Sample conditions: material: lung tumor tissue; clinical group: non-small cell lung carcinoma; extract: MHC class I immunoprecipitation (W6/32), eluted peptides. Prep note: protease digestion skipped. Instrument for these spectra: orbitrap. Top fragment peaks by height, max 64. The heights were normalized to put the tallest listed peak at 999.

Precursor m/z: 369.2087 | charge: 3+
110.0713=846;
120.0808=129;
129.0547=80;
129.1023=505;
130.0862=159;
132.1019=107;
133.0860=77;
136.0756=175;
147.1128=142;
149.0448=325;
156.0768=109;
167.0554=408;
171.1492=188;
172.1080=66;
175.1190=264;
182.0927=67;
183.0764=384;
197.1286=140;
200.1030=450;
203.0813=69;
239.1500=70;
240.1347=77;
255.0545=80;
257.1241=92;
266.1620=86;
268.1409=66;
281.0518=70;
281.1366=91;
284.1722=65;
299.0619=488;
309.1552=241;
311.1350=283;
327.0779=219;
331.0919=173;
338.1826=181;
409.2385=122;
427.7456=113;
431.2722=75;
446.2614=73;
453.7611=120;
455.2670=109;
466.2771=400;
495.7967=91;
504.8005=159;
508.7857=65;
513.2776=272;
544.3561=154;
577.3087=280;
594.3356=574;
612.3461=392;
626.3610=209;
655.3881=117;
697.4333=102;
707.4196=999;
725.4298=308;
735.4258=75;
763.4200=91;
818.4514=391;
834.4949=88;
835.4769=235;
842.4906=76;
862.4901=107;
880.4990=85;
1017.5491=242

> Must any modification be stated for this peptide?
No, there is none to report.

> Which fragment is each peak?
y2 +RY 338.1826, y3 +K 466.2771, y4 +Q 594.3356, y5 +L 707.4196, y6 +Q 835.4769, y7++ +A 453.7611, b2 +AQ 200.1030, y4-NH3 577.3087, y6-NH3 818.4514, y8-NH3 1017.5491, b2-H2O 182.0927, b2-NH3 183.0764, a2 172.1080, imm Y 136.0756

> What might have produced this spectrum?
AQAQLQKRY, almost certain